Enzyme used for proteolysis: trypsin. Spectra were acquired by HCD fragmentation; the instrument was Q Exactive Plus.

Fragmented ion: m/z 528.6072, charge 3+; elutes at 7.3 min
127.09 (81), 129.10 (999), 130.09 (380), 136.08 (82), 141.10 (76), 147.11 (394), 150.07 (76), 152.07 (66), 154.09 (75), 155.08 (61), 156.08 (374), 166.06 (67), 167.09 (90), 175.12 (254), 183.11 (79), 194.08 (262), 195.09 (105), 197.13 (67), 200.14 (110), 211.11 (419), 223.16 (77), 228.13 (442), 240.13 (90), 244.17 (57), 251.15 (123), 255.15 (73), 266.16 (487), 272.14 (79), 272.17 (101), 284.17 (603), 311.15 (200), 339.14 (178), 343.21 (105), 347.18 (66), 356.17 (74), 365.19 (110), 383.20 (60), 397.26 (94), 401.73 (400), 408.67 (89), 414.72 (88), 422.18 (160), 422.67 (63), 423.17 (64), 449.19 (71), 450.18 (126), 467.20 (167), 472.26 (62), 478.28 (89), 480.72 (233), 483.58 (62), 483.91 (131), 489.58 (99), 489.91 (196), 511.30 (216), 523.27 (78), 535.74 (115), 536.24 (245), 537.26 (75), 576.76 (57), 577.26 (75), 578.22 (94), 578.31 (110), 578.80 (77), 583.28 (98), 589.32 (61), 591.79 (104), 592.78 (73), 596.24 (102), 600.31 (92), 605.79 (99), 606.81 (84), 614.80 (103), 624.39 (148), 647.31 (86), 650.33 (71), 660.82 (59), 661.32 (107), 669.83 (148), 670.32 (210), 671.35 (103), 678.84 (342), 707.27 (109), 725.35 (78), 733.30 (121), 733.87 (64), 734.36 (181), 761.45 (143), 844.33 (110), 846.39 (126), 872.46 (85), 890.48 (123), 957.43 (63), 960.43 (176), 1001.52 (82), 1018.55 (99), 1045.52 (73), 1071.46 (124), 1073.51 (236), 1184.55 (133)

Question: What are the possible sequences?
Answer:
1. VQGSGHQEHINIHK - firm

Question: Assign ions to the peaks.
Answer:
m/z 129.10: y1-H2O+
m/z 130.09: y1-NH3+
m/z 147.11: y1+
m/z 200.14: a2+
m/z 211.11: b2-NH3+
m/z 228.13: b2+
m/z 266.16: y2-H2O+
m/z 284.17: y2+
m/z 339.14: int(GSGH)
m/z 365.19: int(HIN)
m/z 397.26: y3+
m/z 480.72: b9++
m/z 511.30: y4+
m/z 537.26: b10++
m/z 606.81: y10++
m/z 624.39: y5+
m/z 650.33: y11++
m/z 669.83: y12-H2O++
m/z 670.32: y12-NH3++
m/z 678.84: y12++
m/z 733.87: y13-H2O++
m/z 734.36: y13-NH3++
m/z 761.45: y6+
m/z 890.48: y7+
m/z 960.43: b9+
m/z 1001.52: y8-NH3+
m/z 1018.55: y8+
m/z 1045.52: a10+
m/z 1073.51: b10+

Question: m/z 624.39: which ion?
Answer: It is y5+ at m/z 624.39: the last 5 residues (INIHK), charge 1+.

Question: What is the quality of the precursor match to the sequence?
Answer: Expected m/z 528.6061; deviation +2.1 ppm.

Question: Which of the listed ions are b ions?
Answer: b2, b9 and b10.